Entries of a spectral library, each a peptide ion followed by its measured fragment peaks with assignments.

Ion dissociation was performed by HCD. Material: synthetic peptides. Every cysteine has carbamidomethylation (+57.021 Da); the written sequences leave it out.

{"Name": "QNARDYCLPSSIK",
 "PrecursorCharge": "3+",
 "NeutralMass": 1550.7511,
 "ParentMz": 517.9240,
 "peak_mz": [120.081, 129.102, 133.043, 136.076, 147.113, 175.119, 191.118, 217.082, 219.112, 233.164, 250.118, 266.160, 352.161, 355.233, 366.158, 367.196, 374.671, 379.725, 385.208, 400.670, 419.208, 432.177, 434.261, 440.690, 444.874, 445.682, 446.175, 454.687, 457.212, 474.292, 502.720, 505.920, 506.251, 506.576, 508.282, 508.775, 511.921, 512.916, 513.304, 531.314, 549.262, 568.247, 612.833, 619.815, 628.778, 637.783, 644.398, 655.331, 666.807, 669.355, 704.343, 712.354, 731.310, 733.387, 748.338, 758.442, 767.871, 800.333, 804.432, 817.430, 891.340, 908.369, 1004.424, 1021.454],
 "i": [4, 7, 4, 5, 5, 2, 3, 3, 2, 2, 2, 11, 6, 2, 3, 2, 4, 2, 2, 4, 4, 2, 3, 2, 3, 2, 5, 6, 1, 2, 2, 2, 3, 3, 3, 4, 100, 3, 2, 52, 3, 5, 2, 2, 2, 2, 9, 9, 4, 2, 2, 10, 10, 3, 2, 3, 5, 5, 3, 2, 11, 2, 4, 1],
 "ann": ["", "y1-H2O", "imm(C(cam))", "imm(Y)", "y1", "", "", "", "", "", "", "y5²⁺", "", "", "b6-NH3²⁺", "", "b6²⁺", "", "internal LPSS", "", "", "", "y4", "", "", "b7-H2O²⁺", "b7-NH3²⁺", "b7²⁺", "", "", "b8-NH3²⁺", "", "", "", "", "", "precursor-H2O³⁺", "", "y5-H2O", "y5", "", "b5-NH3", "", "y10²⁺", "", "b11-H2O²⁺", "y6", "y11²⁺", "", "", "", "y12²⁺", "b6-NH3", "", "b6", "", "", "", "y7", "", "b7-NH3", "b7", "b8-NH3", "b8"]}
Confidence in the match: almost certain, 99%

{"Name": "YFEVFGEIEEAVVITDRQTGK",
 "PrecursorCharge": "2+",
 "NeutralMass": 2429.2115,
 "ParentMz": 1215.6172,
 "peak_mz": [108.352, 120.080, 159.092, 175.118, 205.815, 247.644, 276.135, 283.144, 311.138, 325.625, 376.187, 391.157, 398.200, 440.181, 441.979, 539.249, 575.171, 589.336, 733.294, 805.410, 808.899, 885.506, 907.840, 918.495, 934.982, 939.383, 946.476, 972.542, 1017.564, 1018.748, 1085.633, 1086.615, 1116.629, 1130.069, 1130.552, 1145.533, 1175.131, 1183.146, 1187.672, 1206.111, 1206.650, 1207.094, 1304.663, 1316.729, 1342.771, 1403.066, 1445.757, 1505.812, 1558.833, 1564.005, 1582.585, 1721.880, 1744.898, 1818.882, 1891.994, 1977.563, 1991.016],
 "i": [10, 44, 12, 32, 17, 22, 28, 75, 86, 24, 24, 47, 33, 100, 24, 40, 24, 37, 23, 77, 24, 28, 22, 66, 24, 23, 49, 58, 64, 22, 70, 25, 50, 30, 58, 25, 23, 33, 71, 26, 40, 32, 27, 56, 56, 23, 89, 32, 54, 23, 21, 37, 100, 22, 48, 31, 22],
 "ann": ["", "imm(F)", "", "", "", "", "", "a2", "b2", "", "internal FEV", "", "", "b3", "", "b4", "", "y5", "", "y7", "", "", "", "y8", "", "", "y17²⁺", "", "y9", "", "", "", "y10", "", "", "", "", "", "y11", "", "", "precursor-NH3²⁺", "", "y12", "", "", "y13", "", "y14", "", "", "", "y16", "", "y17", "", "y18"]}
Confidence in the match: almost certain, 99%

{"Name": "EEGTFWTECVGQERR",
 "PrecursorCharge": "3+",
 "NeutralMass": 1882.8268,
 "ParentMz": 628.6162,
 "peak_mz": [120.081, 129.102, 131.082, 136.076, 195.076, 213.087, 231.097, 241.082, 259.092, 298.103, 323.175, 331.220, 333.122, 353.146, 371.156, 381.140, 399.151, 452.725, 489.898, 500.213, 517.246, 518.224, 523.585, 528.209, 536.584, 542.590, 546.219, 567.770, 601.928, 610.609, 616.610, 617.265, 619.305, 619.801, 622.288, 622.609, 622.969, 623.330, 634.308, 651.803, 660.809, 683.842, 725.341, 732.299, 734.344, 748.366, 784.868, 804.378, 813.379, 877.896, 923.528],
 "i": [3, 1, 4, 1, 1, 2, 5, 6, 5, 2, 2, 1, 3, 2, 3, 14, 15, 4, 4, 5, 8, 3, 1, 9, 3, 1, 5, 47, 2, 2, 18, 1, 1, 1, 2, 3, 3, 2, 3, 3, 100, 2, 1, 3, 49, 1, 5, 2, 33, 3, 2],
 "ann": ["imm(F)", "", "", "", "", "", "a2", "b2-H2O", "b2", "b3-H2O", "y5²⁺", "y2", "", "", "", "", "b4-H2O", "y7²⁺", "", "", "y8²⁺", "", "", "", "", "y13³⁺", "b5-H2O", "y9²⁺", "", "", "", "", "", "", "", "precursor-H2O³⁺", "", "", "", "y10-H2O²⁺", "y10²⁺", "", "y11-H2O²⁺", "b6-H2O", "y11²⁺", "", "y12²⁺", "y13-H2O²⁺", "y13²⁺", "y14²⁺", ""]}
Confidence in the match: almost certain, 99%

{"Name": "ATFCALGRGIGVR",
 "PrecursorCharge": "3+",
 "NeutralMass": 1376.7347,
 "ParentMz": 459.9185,
 "peak_mz": [120.081, 127.086, 129.102, 136.076, 143.118, 145.097, 147.113, 159.092, 165.102, 171.113, 173.092, 173.128, 175.119, 183.149, 199.180, 201.123, 221.129, 244.172, 249.123, 251.150, 258.181, 284.197, 290.171, 302.150, 308.106, 308.172, 353.535, 357.722, 369.848, 371.229, 374.149, 374.196, 402.557, 402.893, 414.264, 421.257, 430.239, 431.743, 432.259, 436.239, 438.901, 442.267, 449.783, 450.754, 453.915, 478.769, 487.335, 529.798, 535.311, 563.273, 581.824, 589.345, 602.363, 603.332, 610.332, 618.356, 639.316, 639.881, 644.852, 653.856, 658.848, 667.340, 692.370, 956.534],
 "i": [17, 3, 5, 3, 4, 11, 4, 4, 2, 3, 12, 2, 4, 2, 2, 3, 4, 3, 2, 4, 7, 4, 2, 4, 2, 2, 2, 7, 3, 2, 52, 6, 22, 22, 6, 2, 2, 3, 2, 5, 2, 3, 32, 3, 11, 4, 2, 63, 2, 5, 3, 3, 3, 100, 2, 3, 2, 2, 3, 17, 7, 2, 2, 3],
 "ann": ["imm(F)", "", "", "", "internal LG-CO", "a2", "", "", "", "internal LG", "b2", "", "y1", "", "", "", "internal TF-CO", "", "internal TF", "", "", "", "", "b3-H2O", "internal FC", "", "y10³⁺", "y7²⁺", "", "", "", "", "y11³⁺", "y11³⁺ 13C", "y8²⁺", "", "", "", "", "y12³⁺", "", "", "y9²⁺", "", "precursor-H2O³⁺", "", "", "y10²⁺", "", "", "", "", "", "y11²⁺", "", "", "", "", "y12-H2O²⁺", "y12²⁺", "", "", "", ""]}
Confidence in the match: almost certain, 99%

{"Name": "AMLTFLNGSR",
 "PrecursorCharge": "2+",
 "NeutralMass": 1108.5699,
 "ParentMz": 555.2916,
 "peak_mz": [116.070, 120.081, 127.087, 129.102, 136.076, 141.103, 143.081, 147.113, 161.092, 169.097, 175.090, 175.117, 183.149, 185.165, 187.144, 189.086, 197.128, 199.180, 201.124, 203.085, 211.144, 215.139, 217.137, 221.129, 227.176, 233.165, 240.135, 260.197, 271.147, 316.168, 319.171, 344.197, 346.178, 347.189, 353.219, 362.208, 373.280, 399.206, 416.188, 417.218, 433.215, 445.245, 499.287, 510.773, 532.272, 546.298, 645.360, 676.344, 693.368, 758.443, 769.372, 776.408, 777.396, 794.415, 804.402, 805.475, 829.481, 882.441, 889.489, 900.520, 907.499, 920.504, 987.536, 997.564],
 "i": [3, 7, 32, 4, 3, 3, 4, 3, 6, 3, 53, 8, 4, 4, 15, 6, 4, 5, 3, 59, 4, 13, 5, 4, 5, 2, 4, 4, 3, 8, 7, 4, 3, 3, 4, 3, 3, 5, 3, 6, 25, 9, 17, 4, 4, 49, 6, 3, 67, 6, 3, 4, 3, 100, 5, 3, 9, 6, 8, 13, 69, 7, 2, 3],
 "ann": ["", "imm(F)", "", "", "", "", "", "", "", "", "a2", "y1", "", "", "internal LT-CO", "", "internal LT-H2O", "", "", "b2", "", "internal LT", "", "", "", "", "", "", "", "b3", "y3", "internal LTF-H2O", "internal MLT", "y6²⁺", "", "internal LTF", "", "b4-H2O", "y4-NH3", "b4", "y4", "y8-H2O²⁺", "", "y9-H2O²⁺", "", "y5", "", "y6-NH3", "y6", "", "", "y7-H2O", "", "y7", "", "", "", "", "y8-H2O", "", "y8", "", "", ""]}
Confidence in the match: almost certain, 99%